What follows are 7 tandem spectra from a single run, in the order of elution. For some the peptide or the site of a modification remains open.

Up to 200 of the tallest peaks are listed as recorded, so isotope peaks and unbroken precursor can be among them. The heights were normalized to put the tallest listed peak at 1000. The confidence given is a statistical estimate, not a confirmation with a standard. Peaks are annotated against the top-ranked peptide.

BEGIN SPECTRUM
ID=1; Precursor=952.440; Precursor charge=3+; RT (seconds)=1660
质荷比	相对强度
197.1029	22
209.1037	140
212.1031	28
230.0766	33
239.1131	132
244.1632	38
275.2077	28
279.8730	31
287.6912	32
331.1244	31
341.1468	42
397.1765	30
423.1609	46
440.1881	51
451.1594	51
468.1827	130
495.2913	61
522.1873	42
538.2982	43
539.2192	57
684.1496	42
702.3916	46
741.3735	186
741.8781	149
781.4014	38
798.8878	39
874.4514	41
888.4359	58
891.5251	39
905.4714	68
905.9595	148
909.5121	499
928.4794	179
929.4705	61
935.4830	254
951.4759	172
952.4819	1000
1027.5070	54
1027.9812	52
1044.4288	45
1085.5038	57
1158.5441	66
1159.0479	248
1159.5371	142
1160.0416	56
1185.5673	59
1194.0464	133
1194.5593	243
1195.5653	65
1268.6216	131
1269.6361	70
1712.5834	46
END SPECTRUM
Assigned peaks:
- 244.1632: y2
- 702.3916: y6
- 928.4794: y8
- 1268.6216: y11
- 741.3735: y13(2+)
- 905.4714: y16(2+)
- 1027.5070: y18(2+)
- 1158.5441: y20(2+)
- 230.0766: b2
- 331.1244: b3
- 468.1827: b4
- 539.2192: b5
- 451.1594: b4-NH3
- 522.1873: b5-NH3
- 440.1881: a4
- 341.1468: int(PNE)
- 741.8781: y13(2+)+i
- 1159.0479: y20(2+)+i
Peptide candidates:
1. NN(deam)THAFDEDTLNGRPNEPENTSRPK as its M+1 isotope - uncertain
2. N(deam)NTHAFDEDTLNGRPNEPENTSRPK as its M+1 isotope - outside chance
3. NNTHAFDEDTLN(deam)GRPNEPENTSRPK as its M+1 isotope - outside chance

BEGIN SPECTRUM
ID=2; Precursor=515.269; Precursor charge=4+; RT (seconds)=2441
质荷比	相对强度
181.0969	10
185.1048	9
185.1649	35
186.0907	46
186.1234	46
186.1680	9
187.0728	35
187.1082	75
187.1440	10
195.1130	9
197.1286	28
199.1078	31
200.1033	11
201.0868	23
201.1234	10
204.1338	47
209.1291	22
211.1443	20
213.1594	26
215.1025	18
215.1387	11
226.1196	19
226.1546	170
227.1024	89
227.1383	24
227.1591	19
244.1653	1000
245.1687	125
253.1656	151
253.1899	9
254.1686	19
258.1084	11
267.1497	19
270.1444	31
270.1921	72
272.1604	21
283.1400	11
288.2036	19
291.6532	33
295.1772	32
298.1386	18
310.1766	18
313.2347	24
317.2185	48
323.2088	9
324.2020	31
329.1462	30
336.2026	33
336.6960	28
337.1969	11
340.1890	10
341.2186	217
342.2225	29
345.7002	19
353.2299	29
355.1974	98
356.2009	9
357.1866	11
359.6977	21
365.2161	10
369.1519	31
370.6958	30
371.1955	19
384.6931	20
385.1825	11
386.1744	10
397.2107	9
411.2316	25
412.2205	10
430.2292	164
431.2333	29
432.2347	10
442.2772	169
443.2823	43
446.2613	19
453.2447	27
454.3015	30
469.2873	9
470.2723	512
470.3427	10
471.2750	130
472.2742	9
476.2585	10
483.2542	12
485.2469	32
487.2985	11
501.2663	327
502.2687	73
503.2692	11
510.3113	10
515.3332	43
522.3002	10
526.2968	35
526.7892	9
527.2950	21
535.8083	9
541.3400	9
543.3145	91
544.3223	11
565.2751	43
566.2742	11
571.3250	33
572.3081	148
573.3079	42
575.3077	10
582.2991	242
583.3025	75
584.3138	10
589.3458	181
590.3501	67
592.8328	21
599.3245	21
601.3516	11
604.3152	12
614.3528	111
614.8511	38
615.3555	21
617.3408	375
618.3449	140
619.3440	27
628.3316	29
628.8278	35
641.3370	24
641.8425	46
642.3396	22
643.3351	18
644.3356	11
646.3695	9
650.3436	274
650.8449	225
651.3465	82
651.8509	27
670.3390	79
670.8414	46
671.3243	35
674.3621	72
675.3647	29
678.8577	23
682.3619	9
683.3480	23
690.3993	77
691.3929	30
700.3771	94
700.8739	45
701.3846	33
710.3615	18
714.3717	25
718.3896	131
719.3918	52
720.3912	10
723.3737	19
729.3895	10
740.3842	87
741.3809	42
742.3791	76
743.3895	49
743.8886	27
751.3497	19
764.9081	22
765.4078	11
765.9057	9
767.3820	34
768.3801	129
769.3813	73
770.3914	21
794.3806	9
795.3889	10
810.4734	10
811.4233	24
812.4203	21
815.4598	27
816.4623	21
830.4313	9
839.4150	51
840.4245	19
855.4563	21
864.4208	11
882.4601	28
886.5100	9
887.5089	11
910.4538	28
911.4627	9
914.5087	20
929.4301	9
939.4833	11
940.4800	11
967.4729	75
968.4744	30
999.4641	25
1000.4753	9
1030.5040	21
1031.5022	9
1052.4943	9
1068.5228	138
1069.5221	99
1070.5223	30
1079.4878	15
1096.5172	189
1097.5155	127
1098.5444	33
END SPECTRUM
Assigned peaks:
- 244.1653: y2
- 187.1082: y3(2+)
- 430.2292: y4
- 501.2663: y5
- 572.3081: y6
- 670.3390: y12(2+)
- 270.1921: b2
- 470.2723: b4
- 617.3408: b5
- 718.3896: b6
- 359.6977: b6(2+)
- 914.5087: b8
- 535.8083: b9(2+)
- 592.8328: b10(2+)
- 650.3436: b11(2+)
- 226.1546: y2-H2O
- 227.1383: y2-NH3
- 355.1974: y3-H2O
- 412.2205: y4-H2O
- 483.2542: y5-H2O
- 253.1656: b2-NH3
- 324.2020: b3-NH3
- 453.2447: b4-NH3
- 599.3245: b5-H2O
- 700.3771: b6-H2O
- 584.3138: b10-NH3(2+)
- 641.3370: b11-H2O(2+)
- 313.2347: a3
- 442.2772: a4
- 589.3458: a5
- 886.5100: a8
- 181.0969: int(TP-H2O)
- 187.0728: int(GE)
- 197.1286: int(PV)
- 199.1078: int(TP)
- 200.1033: int(AAG)
- 201.0868: int(AE)
- 227.1024: int(EP)
- 258.1084: int(AGE)
- 329.1462: int(AAGE)
- 353.2299: int(PVR)
- 357.1866: int(RAE)
- 485.2469: int(VRND)
- 582.2991: int(PVRND)
- 768.3801: int(PVRNDW)
- 227.1591: y2-H2O+i
- 245.1687: y2+i
- 254.1686: b2-NH3+i
- 356.2009: y3-H2O+i
- 431.2333: y4+i
- 432.2347: y4+2i
- 443.2823: a4+i
- 471.2750: b4+i
- 472.2742: b4+2i
- 502.2687: y5+i
- 503.2692: y5+2i
- 573.3079: y6+i
- 583.3025: int(PVRND)+i
- 590.3501: a5+i
- 618.3449: b5+i
- 619.3440: b5+2i
- 641.8425: b11-H2O(2+)+i
- 642.3396: b11-H2O(2+)+2i
- 650.8449: b11(2+)+i
- 651.3465: b11(2+)+2i
- 651.8509: b11(2+)+3i
- 670.8414: y12(2+)+i
- 701.3846: b6-H2O+i
- 719.3918: b6+i
- 720.3912: b6+2i
- 769.3813: int(PVRNDW)+i
- 770.3914: int(PVRNDW)+2i
- 887.5089: a8+i
Peptide candidates:
1. IRAEFTPVRNDWAAGEPK as its M+1 isotope - secure
Molecular formula: C92H141N27O27 | Bond coverage: 13 of 17

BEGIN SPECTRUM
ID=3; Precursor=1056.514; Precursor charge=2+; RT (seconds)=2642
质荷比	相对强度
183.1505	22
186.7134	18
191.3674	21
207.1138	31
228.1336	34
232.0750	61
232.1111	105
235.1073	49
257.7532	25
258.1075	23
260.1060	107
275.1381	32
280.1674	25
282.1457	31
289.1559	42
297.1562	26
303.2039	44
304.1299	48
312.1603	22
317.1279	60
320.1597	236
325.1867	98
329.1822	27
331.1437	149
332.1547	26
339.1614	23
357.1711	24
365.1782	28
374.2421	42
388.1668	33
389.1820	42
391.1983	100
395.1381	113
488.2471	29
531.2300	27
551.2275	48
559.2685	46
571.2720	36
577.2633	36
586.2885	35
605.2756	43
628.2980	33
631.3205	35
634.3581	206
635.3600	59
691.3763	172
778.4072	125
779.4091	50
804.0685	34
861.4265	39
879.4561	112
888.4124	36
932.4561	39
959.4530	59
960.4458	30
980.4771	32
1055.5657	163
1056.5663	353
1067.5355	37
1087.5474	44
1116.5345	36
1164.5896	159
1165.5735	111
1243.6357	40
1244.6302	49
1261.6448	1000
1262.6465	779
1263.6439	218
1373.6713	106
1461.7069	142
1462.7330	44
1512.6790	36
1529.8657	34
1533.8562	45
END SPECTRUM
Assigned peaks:
- 303.2039: y3
- 374.2421: y4
- 634.3581: y6
- 691.3763: y7
- 778.4072: y8
- 879.4561: y9
- 1067.5355: y11
- 1164.5896: y12
- 1261.6448: y13
- 631.3205: y13(2+)
- 1461.7069: y15
- 320.1597: b3
- 391.1983: b4
- 551.2275: b5
- 1243.6357: y13-H2O
- 1244.6302: y13-NH3
- 1373.6713: y14-NH3
- 207.1138: int(YA-CO)
- 228.1336: int(AGV)
- 232.0750: int(AC(cam))
- 232.1111: int(C(cam)V-CO)
- 235.1073: int(YA)
- 260.1060: int(C(cam)V)
- 282.1457: int(PPS)
- 331.1437: int(AC(cam)V)
- 389.1820: int(GPYA)
- 395.1381: int(YAC(cam))
- 488.2471: int(PYAGV)
- 571.2720: int(PPSTTS)
- 635.3600: y6+i
- 779.4091: y8+i
- 1262.6465: y13+i
- 1263.6439: y13+2i
Peptide candidates:
1. GVYAC(cam)VAEPPSTTSGPYAGVK as its M+1 isotope - secure
Molecular formula: C93H143N23O31S | Bond coverage: 13 of 20

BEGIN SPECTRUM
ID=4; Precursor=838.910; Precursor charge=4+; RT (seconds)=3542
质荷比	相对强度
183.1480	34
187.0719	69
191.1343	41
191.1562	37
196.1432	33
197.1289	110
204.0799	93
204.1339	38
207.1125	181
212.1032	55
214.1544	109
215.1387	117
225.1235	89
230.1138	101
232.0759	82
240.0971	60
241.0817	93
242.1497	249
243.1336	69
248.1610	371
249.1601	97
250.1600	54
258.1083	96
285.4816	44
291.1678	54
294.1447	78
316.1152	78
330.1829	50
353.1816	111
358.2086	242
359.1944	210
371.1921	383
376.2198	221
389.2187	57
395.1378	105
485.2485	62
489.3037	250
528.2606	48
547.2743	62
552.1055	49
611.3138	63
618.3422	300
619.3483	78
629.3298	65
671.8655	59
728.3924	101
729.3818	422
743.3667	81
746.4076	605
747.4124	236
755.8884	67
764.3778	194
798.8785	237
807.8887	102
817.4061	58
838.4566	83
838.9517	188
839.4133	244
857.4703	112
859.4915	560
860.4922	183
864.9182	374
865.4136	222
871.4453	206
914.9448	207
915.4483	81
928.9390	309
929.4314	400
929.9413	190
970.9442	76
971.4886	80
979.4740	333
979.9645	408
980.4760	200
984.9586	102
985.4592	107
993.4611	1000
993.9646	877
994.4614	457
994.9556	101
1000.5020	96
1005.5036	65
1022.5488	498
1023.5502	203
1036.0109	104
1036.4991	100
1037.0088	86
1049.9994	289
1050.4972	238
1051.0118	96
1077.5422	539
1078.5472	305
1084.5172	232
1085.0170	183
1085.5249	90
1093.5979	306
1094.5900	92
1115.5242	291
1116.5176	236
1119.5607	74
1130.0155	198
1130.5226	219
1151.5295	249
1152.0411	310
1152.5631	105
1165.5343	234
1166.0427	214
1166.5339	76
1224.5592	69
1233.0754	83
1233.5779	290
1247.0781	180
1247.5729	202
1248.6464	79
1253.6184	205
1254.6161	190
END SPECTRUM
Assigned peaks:
- 248.1610: y2
- 376.2198: y3
- 489.3037: y4
- 618.3422: y5
- 746.4076: y6
- 859.4915: y7
- 1022.5488: y8
- 1093.5979: y9
- 1253.6184: y10
- 243.1336: b2
- 629.3298: b5
- 871.4453: b7
- 1000.5020: b8
- 1115.5242: b9
- 764.3778: b12(2+)
- 807.8887: b13(2+)
- 864.9182: b14(2+)
- 928.9390: b15(2+)
- 993.4611: b16(2+)
- 1049.9994: b17(2+)
- 1130.0155: b18(2+)
- 1165.5343: b19(2+)
- 1247.0781: b20(2+)
- 358.2086: y3-H2O
- 359.1944: y3-NH3
- 728.3924: y6-H2O
- 729.3818: y6-NH3
- 225.1235: b2-H2O
- 611.3138: b5-H2O
- 798.8785: b13-H2O(2+)
- 984.9586: b16-NH3(2+)
- 215.1387: a2
- 204.0799: int(C(cam)A-CO)
- 212.1032: int(QT-H2O)
- 214.1544: int(IQ-CO)
- 230.1138: int(QT)
- 232.0759: int(C(cam)A)
- 240.0971: int(QE-H2O)
- 242.1497: int(IQ)
- 258.1083: int(QE)
- 353.1816: int(QEL-H2O)
- 371.1921: int(QEL)
- 395.1378: int(C(cam)AY)
- 619.3483: y5+i
- 747.4124: y6+i
- 860.4922: y7+i
- 865.4136: b14(2+)+i
- 985.4592: b16-NH3(2+)+i
- 993.9646: b16(2+)+i
- 994.4614: b16(2+)+2i
- 994.9556: b16(2+)+3i
- 1023.5502: y8+i
- 1050.4972: b17(2+)+i
- 1130.5226: b18(2+)+i
- 1166.0427: b19(2+)+i
- 1247.5729: b20(2+)+i
- 1254.6161: y10+i
Peptide candidates:
1. EIERTLEEDRQQSNQELC(cam)AYIQELQTK as its M+1 isotope - secure
Molecular formula: C139H227N41O53S | Bond coverage: 19 of 26

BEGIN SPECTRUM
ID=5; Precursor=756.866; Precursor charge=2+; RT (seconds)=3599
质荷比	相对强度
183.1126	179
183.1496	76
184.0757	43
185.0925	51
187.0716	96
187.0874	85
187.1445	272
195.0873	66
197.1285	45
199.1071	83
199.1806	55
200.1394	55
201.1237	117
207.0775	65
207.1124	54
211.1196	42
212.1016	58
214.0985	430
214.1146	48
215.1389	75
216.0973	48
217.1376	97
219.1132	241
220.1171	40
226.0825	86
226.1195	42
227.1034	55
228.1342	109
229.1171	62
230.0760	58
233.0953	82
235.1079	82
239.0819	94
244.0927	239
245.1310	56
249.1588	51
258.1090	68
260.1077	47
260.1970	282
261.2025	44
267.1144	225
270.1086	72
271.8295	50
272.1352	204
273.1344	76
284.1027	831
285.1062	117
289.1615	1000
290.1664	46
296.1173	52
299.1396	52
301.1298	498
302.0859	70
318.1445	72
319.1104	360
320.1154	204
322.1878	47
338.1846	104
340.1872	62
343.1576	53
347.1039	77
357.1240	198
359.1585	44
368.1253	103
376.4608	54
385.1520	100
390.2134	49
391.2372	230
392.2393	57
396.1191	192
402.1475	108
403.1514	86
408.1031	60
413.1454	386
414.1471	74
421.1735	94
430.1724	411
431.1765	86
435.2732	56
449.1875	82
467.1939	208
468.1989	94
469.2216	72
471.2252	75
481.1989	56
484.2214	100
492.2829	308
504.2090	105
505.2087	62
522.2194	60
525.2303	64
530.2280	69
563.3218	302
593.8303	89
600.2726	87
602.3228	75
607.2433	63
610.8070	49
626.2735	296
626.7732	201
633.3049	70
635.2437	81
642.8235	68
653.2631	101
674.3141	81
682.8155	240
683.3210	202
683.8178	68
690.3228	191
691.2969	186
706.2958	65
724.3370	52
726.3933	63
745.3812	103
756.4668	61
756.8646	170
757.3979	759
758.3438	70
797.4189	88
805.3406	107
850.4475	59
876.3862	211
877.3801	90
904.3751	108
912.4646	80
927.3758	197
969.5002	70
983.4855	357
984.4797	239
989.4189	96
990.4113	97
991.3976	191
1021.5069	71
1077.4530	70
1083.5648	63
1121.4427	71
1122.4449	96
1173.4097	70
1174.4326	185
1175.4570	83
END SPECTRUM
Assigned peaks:
- 260.1970: y2
- 391.2372: y3
- 492.2829: y4
- 563.3218: y5
- 797.4189: y7
- 983.4855: y9
- 301.1298: b2
- 430.1724: b3
- 600.2726: b5
- 390.2134: y7-H2O(2+)
- 284.1027: b2-NH3
- 413.1454: b3-NH3
- 273.1344: a2
- 258.1090: int(ADA)
- 421.1735: int(ADAY)
- 467.1939: int(YATM)
- 261.2025: y2+i
- 285.1062: b2-NH3+i
- 392.2393: y3+i
- 414.1471: b3-NH3+i
- 431.1765: b3+i
- 468.1989: int(YATM)+i
Peptide candidates:
1. WNEVADAYATMLK as its M+1 isotope - secure
Molecular formula: C68H102N16O21S | Bond coverage: 9 of 12

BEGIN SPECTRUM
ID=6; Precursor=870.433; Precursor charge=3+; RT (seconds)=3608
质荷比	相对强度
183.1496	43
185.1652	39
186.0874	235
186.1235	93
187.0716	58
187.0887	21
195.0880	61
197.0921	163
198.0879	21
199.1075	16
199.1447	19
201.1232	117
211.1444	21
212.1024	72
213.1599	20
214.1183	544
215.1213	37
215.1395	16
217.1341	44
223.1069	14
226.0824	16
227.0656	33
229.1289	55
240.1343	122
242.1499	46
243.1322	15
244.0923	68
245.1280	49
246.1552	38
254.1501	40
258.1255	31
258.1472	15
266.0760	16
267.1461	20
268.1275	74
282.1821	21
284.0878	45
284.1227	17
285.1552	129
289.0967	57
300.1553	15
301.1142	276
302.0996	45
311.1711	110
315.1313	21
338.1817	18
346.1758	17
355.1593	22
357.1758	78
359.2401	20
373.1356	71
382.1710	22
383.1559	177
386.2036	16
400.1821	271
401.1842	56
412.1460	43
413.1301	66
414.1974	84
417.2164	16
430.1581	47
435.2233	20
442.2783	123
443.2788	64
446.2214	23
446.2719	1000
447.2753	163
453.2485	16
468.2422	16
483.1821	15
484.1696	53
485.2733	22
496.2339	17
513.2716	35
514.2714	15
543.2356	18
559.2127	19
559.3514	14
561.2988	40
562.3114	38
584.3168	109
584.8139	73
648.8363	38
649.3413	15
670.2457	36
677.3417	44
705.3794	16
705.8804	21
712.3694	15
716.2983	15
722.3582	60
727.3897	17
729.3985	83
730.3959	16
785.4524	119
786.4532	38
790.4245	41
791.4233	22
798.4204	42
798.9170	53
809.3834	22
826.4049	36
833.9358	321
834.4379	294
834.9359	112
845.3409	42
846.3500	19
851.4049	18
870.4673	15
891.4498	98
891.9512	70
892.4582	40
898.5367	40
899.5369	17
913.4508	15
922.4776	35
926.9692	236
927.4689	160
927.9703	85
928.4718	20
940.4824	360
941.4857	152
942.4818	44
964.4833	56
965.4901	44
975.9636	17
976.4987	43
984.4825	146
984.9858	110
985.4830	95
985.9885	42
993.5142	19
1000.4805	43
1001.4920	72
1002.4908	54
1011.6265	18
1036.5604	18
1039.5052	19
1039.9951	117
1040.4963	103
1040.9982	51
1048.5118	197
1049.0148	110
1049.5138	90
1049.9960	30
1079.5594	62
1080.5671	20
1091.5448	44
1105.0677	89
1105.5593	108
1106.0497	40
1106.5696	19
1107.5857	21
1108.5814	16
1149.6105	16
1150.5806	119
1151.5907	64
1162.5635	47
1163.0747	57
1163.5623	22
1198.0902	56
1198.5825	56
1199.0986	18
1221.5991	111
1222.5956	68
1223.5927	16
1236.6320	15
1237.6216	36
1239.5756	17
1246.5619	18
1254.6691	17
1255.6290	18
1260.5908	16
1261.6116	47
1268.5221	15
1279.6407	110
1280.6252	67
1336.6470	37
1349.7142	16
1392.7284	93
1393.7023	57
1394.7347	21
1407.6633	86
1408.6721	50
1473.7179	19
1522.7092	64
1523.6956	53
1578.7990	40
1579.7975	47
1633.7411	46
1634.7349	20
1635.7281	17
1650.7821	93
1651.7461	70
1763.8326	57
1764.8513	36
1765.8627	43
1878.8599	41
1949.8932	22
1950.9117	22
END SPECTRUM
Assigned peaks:
- 246.1552: y2
- 359.2401: y3
- 446.2719: y4
- 561.2988: y5
- 940.4824: y9
- 584.3168: y11(2+)
- 648.8363: y12(2+)
- 705.3794: y13(2+)
- 798.4204: y14(2+)
- 833.9358: y15(2+)
- 891.4498: y16(2+)
- 926.9692: y17(2+)
- 984.4825: y18(2+)
- 1048.5118: y19(2+)
- 1162.5635: y21(2+)
- 1198.0902: y22(2+)
- 214.1183: b2
- 285.1552: b3
- 400.1821: b4
- 513.2716: b5
- 1765.8627: b16
- 229.1289: y2-NH3
- 712.3694: y7-NH3
- 826.4049: y8-NH3
- 922.4776: y9-H2O
- 1079.5594: y10-NH3
- 1149.6105: y11-H2O
- 1279.6407: y12-NH3
- 1392.7284: y13-NH3
- 1578.7990: y14-NH3
- 975.9636: y18-NH3(2+)
- 1039.5052: y19-H2O(2+)
- 1039.9951: y19-NH3(2+)
- 197.0921: b2-NH3
- 267.1461: b3-H2O
- 268.1275: b3-NH3
- 382.1710: b4-H2O
- 383.1559: b4-NH3
- 496.2339: b5-NH3
- 809.3834: b8-H2O
- 1650.7821: b15-H2O
- 186.1235: a2
- 485.2733: a5
- 186.0874: int(NA)
- 187.0716: int(AD)
- 201.1232: int(SL)
- 212.1024: int(PN)
- 215.1395: int(LE-CO)
- 242.1499: int(IQ)
- 243.1322: int(LE)
- 244.0923: int(QD)
- 258.1255: int(AW)
- 284.1227: int(PAD)
- 300.1553: int(ADI)
- 301.1142: int(NAD)
- 302.0996: int(DAD)
- 315.1313: int(QDA)
- 357.1758: int(DIQ)
- 373.1356: int(DADA)
- 414.1974: int(NADI)
- 430.1581: int(QDAD)
- 187.0887: int(NA)+i
- 215.1213: b2+i
- 401.1842: b4+i
- 447.2753: y4+i
- 514.2714: b5+i
- 584.8139: y11(2+)+i
- 649.3413: y12(2+)+i
- 705.8804: y13(2+)+i
- 798.9170: y14(2+)+i
- 834.4379: y15(2+)+i
- 834.9359: y15(2+)+2i
- 891.9512: y16(2+)+i
- 892.4582: y16(2+)+2i
- 927.4689: y17(2+)+i
- 927.9703: y17(2+)+2i
- 928.4718: y17(2+)+3i
- 941.4857: y9+i
- 942.4818: y9+2i
- 984.9858: y18(2+)+i
- 985.4830: y18(2+)+2i
- 985.9885: y18(2+)+3i
- 1040.4963: y19-NH3(2+)+i
- 1040.9982: y19-NH3(2+)+2i
- 1049.0148: y19(2+)+i
- 1049.5138: y19(2+)+2i
- 1080.5671: y10-NH3+i
- 1163.0747: y21(2+)+i
- 1198.5825: y22(2+)+i
- 1579.7975: y14-NH3+i
Peptide candidates:
1. VNADIQDADAWLEARPNPADSLAR as its M+1 isotope - secure
Molecular formula: C111H174N34O39 | Bond coverage: 18 of 23

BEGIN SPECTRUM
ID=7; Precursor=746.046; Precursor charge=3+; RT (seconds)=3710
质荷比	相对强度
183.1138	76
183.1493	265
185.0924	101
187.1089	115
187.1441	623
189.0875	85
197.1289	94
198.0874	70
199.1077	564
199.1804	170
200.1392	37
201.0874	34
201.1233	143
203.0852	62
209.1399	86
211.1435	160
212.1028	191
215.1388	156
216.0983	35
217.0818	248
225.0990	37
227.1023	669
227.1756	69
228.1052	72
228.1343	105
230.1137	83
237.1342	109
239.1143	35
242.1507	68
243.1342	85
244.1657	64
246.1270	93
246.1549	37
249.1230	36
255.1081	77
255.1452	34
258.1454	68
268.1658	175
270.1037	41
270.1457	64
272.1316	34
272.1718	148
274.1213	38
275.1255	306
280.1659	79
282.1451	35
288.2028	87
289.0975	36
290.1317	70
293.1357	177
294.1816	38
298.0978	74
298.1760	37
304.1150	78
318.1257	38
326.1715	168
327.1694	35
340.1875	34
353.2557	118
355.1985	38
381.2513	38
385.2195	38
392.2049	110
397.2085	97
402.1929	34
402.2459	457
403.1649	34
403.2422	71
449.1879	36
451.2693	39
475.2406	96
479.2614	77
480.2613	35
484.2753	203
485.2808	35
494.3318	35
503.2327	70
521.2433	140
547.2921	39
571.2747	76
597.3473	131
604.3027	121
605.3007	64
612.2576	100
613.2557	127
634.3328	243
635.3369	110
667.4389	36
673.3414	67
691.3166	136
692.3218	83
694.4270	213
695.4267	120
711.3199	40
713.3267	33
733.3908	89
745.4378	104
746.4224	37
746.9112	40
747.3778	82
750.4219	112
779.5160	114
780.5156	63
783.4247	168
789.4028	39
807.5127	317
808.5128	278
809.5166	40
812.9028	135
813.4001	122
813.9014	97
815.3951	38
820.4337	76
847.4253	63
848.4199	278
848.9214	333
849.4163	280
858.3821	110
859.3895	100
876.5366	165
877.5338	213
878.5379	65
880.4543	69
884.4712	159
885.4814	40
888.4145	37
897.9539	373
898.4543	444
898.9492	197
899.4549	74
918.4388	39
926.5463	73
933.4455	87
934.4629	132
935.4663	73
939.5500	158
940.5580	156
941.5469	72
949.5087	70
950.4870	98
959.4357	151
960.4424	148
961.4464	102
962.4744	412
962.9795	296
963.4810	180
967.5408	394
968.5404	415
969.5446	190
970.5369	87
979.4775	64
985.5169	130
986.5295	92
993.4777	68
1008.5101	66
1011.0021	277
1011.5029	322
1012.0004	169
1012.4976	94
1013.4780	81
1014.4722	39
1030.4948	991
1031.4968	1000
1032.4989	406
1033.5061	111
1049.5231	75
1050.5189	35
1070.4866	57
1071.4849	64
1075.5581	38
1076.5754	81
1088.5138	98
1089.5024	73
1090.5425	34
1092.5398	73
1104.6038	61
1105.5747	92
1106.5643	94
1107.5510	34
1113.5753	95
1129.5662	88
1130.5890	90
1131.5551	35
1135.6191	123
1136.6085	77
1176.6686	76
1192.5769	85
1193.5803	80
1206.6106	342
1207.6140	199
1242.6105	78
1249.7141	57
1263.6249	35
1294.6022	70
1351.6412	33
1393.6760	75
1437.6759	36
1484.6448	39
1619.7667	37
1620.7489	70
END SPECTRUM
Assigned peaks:
- 288.2028: y2
- 402.2459: y3
- 604.3027: y5
- 880.4543: y7
- 1008.5101: y8
- 1206.6106: y10
- 812.9028: y13(2+)
- 848.4199: y14(2+)
- 897.9539: y15(2+)
- 962.4744: y16(2+)
- 1011.0021: y17(2+)
- 215.1388: b2
- 385.2195: y3-NH3
- 1092.5398: y9-NH3
- 673.3414: y11-NH3(2+)
- 197.1289: b2-H2O
- 294.1816: b3-H2O
- 187.1441: a2
- 605.3007: y5+i
- 813.4001: y13(2+)+i
- 813.9014: y13(2+)+2i
- 848.9214: y14(2+)+i
- 849.4163: y14(2+)+2i
- 898.4543: y15(2+)+i
- 898.9492: y15(2+)+2i
- 899.4549: y15(2+)+3i
- 962.9795: y16(2+)+i
- 963.4810: y16(2+)+2i
- 1011.5029: y17(2+)+i
- 1012.0004: y17(2+)+2i
- 1012.4976: y17(2+)+3i
- 1207.6140: y10+i
Peptide candidates:
1. TIPEVAMMRPTQYLSDNIR as its M+1 isotope - secure
Molecular formula: C96H159N27O30S2 | Bond coverage: 11 of 18

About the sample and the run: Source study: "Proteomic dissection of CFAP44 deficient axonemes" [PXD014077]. Sampled organism(s): Leishmania mexicana MHOM/GT/2001/U1103. Conditions of this sample: strain: MHOM/GT/2001/U1103 Cas9 T7; material: flagellar skeletons (axonemes) of promastigotes; genotype: parental (Cas9 T7); extract: detergent- and salt-insoluble flagellar skeleton fraction. The enzyme used for digestion was trypsin. Instrument = Q Exactive; fragmentation = HCD.